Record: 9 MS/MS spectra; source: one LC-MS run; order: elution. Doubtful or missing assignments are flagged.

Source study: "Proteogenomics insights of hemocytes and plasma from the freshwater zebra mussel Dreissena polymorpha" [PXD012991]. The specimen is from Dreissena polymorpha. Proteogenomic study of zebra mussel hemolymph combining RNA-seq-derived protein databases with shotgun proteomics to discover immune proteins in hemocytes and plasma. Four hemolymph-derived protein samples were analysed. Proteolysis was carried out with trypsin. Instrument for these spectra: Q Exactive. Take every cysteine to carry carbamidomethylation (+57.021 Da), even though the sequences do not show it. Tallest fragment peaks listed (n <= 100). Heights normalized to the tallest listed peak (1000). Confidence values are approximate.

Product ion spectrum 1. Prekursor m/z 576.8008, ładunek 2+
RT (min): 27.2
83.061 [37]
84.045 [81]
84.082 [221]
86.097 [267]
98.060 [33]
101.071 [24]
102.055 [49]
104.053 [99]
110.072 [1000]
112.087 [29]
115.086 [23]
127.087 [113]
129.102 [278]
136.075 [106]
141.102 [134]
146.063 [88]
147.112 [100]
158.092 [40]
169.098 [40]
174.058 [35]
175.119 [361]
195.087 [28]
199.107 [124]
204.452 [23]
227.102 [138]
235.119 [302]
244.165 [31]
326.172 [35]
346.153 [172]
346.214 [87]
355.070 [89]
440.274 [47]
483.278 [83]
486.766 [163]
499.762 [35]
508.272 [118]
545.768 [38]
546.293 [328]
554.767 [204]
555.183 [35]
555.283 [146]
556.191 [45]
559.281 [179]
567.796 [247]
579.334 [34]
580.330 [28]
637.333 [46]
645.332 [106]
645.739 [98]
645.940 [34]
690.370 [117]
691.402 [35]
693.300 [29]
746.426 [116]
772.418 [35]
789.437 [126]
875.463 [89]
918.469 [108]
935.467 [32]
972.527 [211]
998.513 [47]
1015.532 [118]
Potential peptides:
* HPEVCAK[+43.0058]LR (85%)
* another sequence or form (15%)
Molecular formula: C48H81N17O14S | Order not fixed by the main ion series: C5-L8
Identified fragments:
84.05  Imm-E-H2O
86.10  Imm-L/I
102.06  Imm-E
110.07  Imm-H
112.09  Imm-R-NH3
158.09  y1-NH3+
175.12  y1+
199.11  PE-CO internal
227.10  PE internal
235.12  b2+
326.17  PEV internal
346.15  b3-H2O+
499.76  y8-NH3++
508.27  y8++
567.80  p-H2O++
690.37  y5+
772.42  y6-NH3+
789.44  y6+
918.47  y7+
998.51  y8-NH3+
1015.53  y8+

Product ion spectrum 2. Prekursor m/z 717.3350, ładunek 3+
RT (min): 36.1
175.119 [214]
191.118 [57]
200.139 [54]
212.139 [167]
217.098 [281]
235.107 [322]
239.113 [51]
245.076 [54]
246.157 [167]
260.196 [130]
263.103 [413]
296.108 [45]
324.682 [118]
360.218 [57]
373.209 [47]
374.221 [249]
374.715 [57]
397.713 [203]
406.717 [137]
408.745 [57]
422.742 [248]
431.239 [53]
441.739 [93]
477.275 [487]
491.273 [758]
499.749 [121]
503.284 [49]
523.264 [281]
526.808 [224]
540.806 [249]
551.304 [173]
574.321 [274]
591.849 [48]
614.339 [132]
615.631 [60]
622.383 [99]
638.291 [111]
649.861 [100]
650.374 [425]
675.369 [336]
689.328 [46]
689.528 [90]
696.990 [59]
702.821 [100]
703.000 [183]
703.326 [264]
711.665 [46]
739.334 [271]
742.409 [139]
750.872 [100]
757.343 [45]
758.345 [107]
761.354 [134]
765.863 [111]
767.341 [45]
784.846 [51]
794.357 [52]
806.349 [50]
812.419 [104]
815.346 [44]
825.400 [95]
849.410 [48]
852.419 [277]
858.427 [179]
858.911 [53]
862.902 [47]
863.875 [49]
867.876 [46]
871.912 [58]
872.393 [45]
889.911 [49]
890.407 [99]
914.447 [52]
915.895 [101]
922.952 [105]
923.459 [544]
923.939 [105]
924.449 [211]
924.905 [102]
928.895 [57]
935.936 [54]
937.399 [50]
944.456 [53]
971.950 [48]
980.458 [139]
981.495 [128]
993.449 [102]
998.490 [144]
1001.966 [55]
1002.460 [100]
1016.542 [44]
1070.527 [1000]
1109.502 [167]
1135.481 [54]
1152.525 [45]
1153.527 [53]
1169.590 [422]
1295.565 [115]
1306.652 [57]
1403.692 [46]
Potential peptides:
* FDEGK[+43.0058]NRFDGEHTAENLK (65%)
* another sequence or form (35%)
Identified fragments:
235.11  a2+
260.20  y2+
263.10  b2+
397.71  y7-H2O++
406.72  y7++
499.75  y9++
503.28  y4+
574.32  y5+
675.37  y6+
711.67  p-NH3+++
765.86  y13++
812.42  y7+
815.35  b14-H2O++
872.39  b7-H2O+
890.41  b7+
923.46  y8-H2O+
924.45  y8-NH3+
935.94  y16-NH3++
937.40  b16-NH3++
944.46  y16++
993.45  b17-H2O++
998.49  y9+
1001.97  y17++
1002.46  b17++
1135.48  b9-NH3+
1152.53  b9+
1153.53  b9+ iso1

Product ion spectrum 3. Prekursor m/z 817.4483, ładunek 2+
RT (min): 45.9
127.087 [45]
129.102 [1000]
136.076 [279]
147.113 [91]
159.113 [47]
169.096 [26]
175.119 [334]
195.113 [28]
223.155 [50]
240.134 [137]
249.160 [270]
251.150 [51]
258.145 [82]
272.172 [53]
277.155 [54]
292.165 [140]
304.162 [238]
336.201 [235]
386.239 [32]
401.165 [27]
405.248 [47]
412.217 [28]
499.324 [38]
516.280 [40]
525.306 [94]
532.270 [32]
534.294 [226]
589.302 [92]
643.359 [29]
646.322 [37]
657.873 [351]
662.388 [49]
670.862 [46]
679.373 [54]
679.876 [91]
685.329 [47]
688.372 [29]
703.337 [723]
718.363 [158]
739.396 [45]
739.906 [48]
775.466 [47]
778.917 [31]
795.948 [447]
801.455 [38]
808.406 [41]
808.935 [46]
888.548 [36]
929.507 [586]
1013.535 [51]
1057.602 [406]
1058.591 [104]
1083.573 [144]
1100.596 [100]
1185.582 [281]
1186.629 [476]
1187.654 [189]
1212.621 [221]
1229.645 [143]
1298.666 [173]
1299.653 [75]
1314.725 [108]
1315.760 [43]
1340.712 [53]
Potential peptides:
* LYKEK[+43.0058]LLGNVEER (90%)
Molecular formula: C72H120N20O23 | Order not fixed by the main ion series: L1-Y2, V10-E11
Identified fragments:
136.08  Imm-Y
175.12  y1+
240.13  KE-H2O internal
249.16  a2+
258.15  KE internal
277.16  b2+
292.17  YK internal
304.16  y2+
405.25  b3+
516.28  b4-H2O+
532.27  y4+
534.29  b4+
646.32  y5+
670.86  y11-NH3++
679.37  y11++
685.33  y6-H2O+
688.37  b5-NH3+
703.34  y6+
801.46  b6-NH3+
808.94  p-NH3++
929.51  y8+
1083.57  y9-NH3+
1100.60  y9+
1212.62  y10-NH3+
1229.65  y10+
1340.71  y11-NH3+

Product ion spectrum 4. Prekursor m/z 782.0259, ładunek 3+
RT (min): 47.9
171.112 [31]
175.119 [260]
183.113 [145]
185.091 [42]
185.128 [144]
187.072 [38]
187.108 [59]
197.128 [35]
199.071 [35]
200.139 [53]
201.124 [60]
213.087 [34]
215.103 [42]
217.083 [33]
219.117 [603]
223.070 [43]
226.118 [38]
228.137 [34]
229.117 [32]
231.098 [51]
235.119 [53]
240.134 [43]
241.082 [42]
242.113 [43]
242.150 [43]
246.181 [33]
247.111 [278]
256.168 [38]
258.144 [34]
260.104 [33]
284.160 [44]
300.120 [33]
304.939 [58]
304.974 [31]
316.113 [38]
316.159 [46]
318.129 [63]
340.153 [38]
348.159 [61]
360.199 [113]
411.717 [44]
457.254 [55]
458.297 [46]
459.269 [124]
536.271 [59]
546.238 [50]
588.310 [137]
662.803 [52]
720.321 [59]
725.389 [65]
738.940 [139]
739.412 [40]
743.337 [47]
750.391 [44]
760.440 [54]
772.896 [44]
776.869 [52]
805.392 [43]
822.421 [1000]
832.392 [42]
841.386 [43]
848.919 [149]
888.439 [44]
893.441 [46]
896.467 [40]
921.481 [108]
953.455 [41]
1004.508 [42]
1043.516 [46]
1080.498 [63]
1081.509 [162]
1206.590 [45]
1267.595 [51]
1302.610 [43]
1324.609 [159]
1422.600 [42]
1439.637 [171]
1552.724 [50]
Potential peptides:
* M[+15.9949]VTTDVELN[+0.9840]GGECVPHEVANR (99%)
Molecular formula: C95H154N28O37S2 | Order not fixed by the main ion series: M1-V2, T4-V6, G11-E12, P15-H16, A19-N20
Identified fragments:
171.11  VA internal
175.12  y1+
183.11  b2-CH4SO+
187.07  GE internal
187.11  DV-CO internal
197.13  VP internal
199.07  TD-H2O internal
201.12  VT internal
215.10  DV internal
217.08  TD internal
219.12  a2+
229.12  VE internal
235.12  PH internal
247.11  b2+
284.16  b3-CH4SO+
300.12  TTD-H2O internal
318.13  TTD internal
348.16  b3+
360.20  y3+
411.72  y7++
459.27  y4+
588.31  y5+
662.80  y12++
720.32  y13++
776.87  y14++
805.39  y7-NH3+
822.42  y7+
841.39  y15++
921.48  y8+
1081.51  y9+
1267.60  y11+
1324.61  y12+
1422.60  y13-NH3+
1439.64  y13+
1552.72  y14+

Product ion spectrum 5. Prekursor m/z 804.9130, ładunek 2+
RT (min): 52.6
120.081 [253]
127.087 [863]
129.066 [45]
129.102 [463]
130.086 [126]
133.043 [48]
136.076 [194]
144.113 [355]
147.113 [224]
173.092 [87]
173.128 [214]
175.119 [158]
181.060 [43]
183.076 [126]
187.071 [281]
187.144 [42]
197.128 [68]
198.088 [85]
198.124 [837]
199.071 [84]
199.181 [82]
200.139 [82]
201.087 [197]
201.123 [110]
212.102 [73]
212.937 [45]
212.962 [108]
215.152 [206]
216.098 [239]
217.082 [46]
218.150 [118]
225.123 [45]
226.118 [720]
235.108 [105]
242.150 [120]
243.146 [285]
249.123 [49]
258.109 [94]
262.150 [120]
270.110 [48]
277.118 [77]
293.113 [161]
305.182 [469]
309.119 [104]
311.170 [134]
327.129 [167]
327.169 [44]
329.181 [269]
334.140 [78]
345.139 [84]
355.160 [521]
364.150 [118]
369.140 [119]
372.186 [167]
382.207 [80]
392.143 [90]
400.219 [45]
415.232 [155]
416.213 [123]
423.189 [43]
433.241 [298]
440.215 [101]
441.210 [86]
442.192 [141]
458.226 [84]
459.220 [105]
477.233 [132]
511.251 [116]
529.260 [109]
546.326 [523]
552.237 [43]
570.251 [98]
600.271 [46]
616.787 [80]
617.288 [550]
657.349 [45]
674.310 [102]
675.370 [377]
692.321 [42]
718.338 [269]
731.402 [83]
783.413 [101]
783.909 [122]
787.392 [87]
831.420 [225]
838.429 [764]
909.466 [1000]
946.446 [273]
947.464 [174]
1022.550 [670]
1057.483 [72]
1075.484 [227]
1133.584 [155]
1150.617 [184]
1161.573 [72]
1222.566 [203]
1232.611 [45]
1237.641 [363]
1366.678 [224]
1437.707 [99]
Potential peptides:
* K[+43.0058]AESQLAYELQSAK (90%)
Molecular formula: C69H113N19O25 | Order not fixed by the main ion series: none
Identified fragments:
129.10  y1-H2O+
130.09  y1-NH3+
136.08  Imm-Y
144.11  a1+
147.11  y1+
173.09  AE-CO internal
183.08  AE-H2O internal
198.09  SQ-H2O internal
199.07  ES-H2O internal
200.14  y2-H2O+
201.09  AE internal
201.12  y2-NH3+
215.15  a2+
216.10  SQ internal
217.08  ES internal
218.15  y2+
226.12  b2-NH3+
235.11  AY internal
242.15  QL internal
243.15  b2+
293.11  YE internal
305.18  y3+
311.17  SQL-H2O internal
327.13  ESQ-H2O internal
329.18  SQL internal
345.14  ESQ internal
355.16  b3-NH3+
364.15  AYE internal
372.19  b3+
400.22  SQLA internal
415.23  y4-H2O+
416.21  y4-NH3+
433.24  y4+
441.21  b4-H2O+
442.19  b4-NH3+
458.23  ESQL internal
459.22  b4+
477.23  LAYE internal
546.33  y5+
570.25  b5-NH3+
657.35  y6-H2O+
675.37  y6+
838.43  y7+
909.47  y8+
1022.55  y9+
1133.58  y10-NH3+
1150.62  y10+
1237.64  y11+
1366.68  y12+
1437.71  y13+

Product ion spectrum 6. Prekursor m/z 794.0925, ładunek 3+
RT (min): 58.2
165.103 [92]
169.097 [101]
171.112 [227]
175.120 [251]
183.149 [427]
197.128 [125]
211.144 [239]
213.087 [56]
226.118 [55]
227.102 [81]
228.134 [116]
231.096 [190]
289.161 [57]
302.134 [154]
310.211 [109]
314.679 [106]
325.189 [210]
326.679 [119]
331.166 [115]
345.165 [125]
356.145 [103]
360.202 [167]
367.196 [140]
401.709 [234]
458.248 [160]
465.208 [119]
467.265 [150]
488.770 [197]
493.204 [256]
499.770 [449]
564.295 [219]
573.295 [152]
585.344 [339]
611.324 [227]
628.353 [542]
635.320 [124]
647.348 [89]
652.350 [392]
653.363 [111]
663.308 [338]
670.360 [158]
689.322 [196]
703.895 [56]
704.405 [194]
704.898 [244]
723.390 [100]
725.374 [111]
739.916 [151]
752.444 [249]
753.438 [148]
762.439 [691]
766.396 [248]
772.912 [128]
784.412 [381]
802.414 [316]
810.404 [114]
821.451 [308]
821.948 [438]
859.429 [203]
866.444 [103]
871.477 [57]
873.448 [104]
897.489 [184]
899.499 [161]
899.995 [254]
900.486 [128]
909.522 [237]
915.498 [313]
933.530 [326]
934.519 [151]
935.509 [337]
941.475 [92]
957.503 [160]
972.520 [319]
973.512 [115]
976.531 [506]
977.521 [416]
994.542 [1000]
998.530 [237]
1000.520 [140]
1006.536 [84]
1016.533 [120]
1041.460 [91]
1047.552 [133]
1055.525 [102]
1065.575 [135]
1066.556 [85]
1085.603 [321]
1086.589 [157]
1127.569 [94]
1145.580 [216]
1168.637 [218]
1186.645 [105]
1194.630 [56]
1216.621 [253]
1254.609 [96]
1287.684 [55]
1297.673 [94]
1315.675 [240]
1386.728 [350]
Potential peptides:
* FFHRQLGSILQDTLAKYEGR via the M+1 peak (35%)
* another sequence or form (65%)
Identified fragments:
175.12  y1+
326.68  y5++
635.32  y5-NH3+
647.35  y11++
652.35  y5+
703.90  y12++
723.39  y6+
973.51  b8+
1065.58  b18-H2O++
1086.59  b9+

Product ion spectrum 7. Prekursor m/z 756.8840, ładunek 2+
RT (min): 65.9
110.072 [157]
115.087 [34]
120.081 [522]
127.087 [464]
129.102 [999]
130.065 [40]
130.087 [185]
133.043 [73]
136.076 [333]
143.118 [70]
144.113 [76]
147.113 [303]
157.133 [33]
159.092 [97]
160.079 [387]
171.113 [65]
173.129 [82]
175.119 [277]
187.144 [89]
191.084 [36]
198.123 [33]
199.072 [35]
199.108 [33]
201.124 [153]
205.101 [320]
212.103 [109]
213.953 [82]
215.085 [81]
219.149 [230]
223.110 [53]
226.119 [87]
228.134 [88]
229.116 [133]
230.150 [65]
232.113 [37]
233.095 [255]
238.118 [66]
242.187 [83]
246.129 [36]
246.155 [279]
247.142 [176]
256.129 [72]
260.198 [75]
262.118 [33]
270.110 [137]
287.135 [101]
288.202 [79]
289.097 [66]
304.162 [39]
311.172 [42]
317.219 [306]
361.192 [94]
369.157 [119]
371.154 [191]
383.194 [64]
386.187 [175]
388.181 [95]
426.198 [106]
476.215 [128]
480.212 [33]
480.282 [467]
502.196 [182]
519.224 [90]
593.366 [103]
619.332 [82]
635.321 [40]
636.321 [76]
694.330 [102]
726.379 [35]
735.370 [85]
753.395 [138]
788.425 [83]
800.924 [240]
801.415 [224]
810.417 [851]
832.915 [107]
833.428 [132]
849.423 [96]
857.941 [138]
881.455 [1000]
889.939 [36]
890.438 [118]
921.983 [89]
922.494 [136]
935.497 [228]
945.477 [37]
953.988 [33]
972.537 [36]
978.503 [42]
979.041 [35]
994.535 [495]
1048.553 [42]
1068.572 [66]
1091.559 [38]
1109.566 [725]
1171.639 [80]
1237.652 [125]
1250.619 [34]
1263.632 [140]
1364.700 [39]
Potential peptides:
* MTK[+43.0058]DLAGCIYGLK (90%)
Molecular formula: C65H109N17O20S2 | Order not fixed by the main ion series: M1-T2
Identified fragments:
129.10  y1-H2O+
130.09  y1-NH3+
133.04  Imm-C(cam)
136.08  Imm-Y
143.12  GL-CO internal
147.11  y1+
171.11  GL internal
201.12  DL-CO internal
205.10  a2+
215.09  b2-H2O+
229.12  DL internal
233.10  b2+
242.19  y2-H2O+
260.20  y2+
287.14  K[+43.0058]D internal
289.10  AGC internal
317.22  y3+
386.19  b3-H2O+
388.18  TK[+43.0058]D internal
480.28  y4+
502.20  b4-NH3+
519.22  b4+
593.37  y5+
753.40  y6+
810.42  y7+
881.46  y8+
994.54  y9+
1091.56  y10-H2O+
1109.57  y10+
1263.63  y11-NH3+
1364.70  y12-NH3+

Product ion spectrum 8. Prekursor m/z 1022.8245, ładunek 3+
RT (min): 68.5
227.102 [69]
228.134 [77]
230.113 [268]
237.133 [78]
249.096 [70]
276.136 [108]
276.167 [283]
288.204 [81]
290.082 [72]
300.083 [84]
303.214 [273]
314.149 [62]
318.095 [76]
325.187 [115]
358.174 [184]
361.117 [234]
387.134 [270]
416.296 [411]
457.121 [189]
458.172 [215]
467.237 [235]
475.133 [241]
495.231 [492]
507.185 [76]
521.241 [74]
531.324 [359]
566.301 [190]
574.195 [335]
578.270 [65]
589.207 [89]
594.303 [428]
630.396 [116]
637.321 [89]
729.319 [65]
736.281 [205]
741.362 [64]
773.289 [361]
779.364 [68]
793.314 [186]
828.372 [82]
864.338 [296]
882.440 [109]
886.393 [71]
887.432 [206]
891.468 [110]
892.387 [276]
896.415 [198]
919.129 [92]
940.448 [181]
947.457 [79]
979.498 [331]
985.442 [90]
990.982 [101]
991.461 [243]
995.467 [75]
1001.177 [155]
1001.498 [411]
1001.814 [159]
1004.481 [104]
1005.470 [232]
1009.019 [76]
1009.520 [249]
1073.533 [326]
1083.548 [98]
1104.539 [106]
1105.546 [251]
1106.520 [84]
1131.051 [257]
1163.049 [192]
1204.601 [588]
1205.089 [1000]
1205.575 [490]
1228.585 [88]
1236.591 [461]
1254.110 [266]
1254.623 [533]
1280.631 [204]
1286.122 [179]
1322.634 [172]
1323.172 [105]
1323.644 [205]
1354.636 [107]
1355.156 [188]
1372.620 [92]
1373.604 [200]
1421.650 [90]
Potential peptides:
* TQQHVFDETSLNSFM[+15.9949]ALGRPAWQETR via the M+1 peak (90%)
Molecular formula: C133H201N39O43S | Order not fixed by the main ion series: T1-Q2, T9-R19, P20-E24, T25-R26
Identified fragments:
230.11  b2+
276.17  y2+
358.17  b3+
467.24  a4+
495.23  b4+
594.30  b5+
741.36  b6+
887.43  y7+
985.44  b8+
1073.53  y19-CH4SO++
1083.55  y9-NH3+
1105.55  y19++
1131.05  y20-CH4SO++
1163.05  y20++
1236.59  y21++
1286.12  y22++
1322.63  b23-NH3++
1354.64  y23++

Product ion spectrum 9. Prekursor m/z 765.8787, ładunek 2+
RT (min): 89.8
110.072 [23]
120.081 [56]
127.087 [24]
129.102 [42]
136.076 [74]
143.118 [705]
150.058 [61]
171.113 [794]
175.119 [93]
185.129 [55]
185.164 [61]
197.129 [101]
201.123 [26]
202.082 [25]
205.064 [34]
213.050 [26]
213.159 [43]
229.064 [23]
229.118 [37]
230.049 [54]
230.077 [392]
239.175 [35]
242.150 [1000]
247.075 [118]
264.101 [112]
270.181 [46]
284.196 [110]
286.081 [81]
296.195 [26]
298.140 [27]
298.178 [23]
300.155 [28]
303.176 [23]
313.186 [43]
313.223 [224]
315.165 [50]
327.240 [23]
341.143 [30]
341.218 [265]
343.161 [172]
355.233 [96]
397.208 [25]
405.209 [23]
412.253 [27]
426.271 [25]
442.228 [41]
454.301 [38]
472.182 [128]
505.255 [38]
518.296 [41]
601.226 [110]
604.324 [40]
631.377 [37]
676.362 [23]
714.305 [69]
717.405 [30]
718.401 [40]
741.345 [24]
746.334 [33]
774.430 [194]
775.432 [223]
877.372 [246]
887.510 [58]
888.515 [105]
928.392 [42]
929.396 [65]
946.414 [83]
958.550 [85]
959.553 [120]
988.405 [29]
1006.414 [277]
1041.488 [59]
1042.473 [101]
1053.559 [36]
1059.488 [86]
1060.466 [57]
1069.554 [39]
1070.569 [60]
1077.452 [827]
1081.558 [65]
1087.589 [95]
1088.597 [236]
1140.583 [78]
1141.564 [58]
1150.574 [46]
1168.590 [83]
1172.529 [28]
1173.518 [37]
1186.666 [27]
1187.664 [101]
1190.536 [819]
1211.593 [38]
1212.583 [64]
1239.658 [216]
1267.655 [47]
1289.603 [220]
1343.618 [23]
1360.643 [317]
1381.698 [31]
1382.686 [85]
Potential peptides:
* AVAVIAEYLESVNM and a sodium ion in place of a proton (+21.982 Da), position not fixed by the fragments (90%)
Identified fragments:
136.08  Imm-Y
143.12  a2+
150.06  y1+
171.11  b2+
185.13  IA internal
185.16  VI-CO internal
213.16  VI internal
242.15  b3+
247.08  y2-NH3+
264.10  y2+
270.18  VAV internal
284.20  AVI internal
313.22  a4+
341.22  b4+
355.23  AVIA internal
454.30  b5+
601.23  y5+
714.31  y6+
877.37  y7+
988.41  y8-H2O+
1006.41  y8+
1053.56  a10+
1077.45  y9+
1081.56  b10+
1140.58  a11+
1150.57  b11-H2O+
1168.59  b11+
1172.53  y10-H2O+
1173.52  y10-NH3+
1190.54  y10+
1239.66  a12+
1267.66  b12+
1289.60  y11+
1343.62  y12-NH3+
1360.64  y12+
1381.70  b13+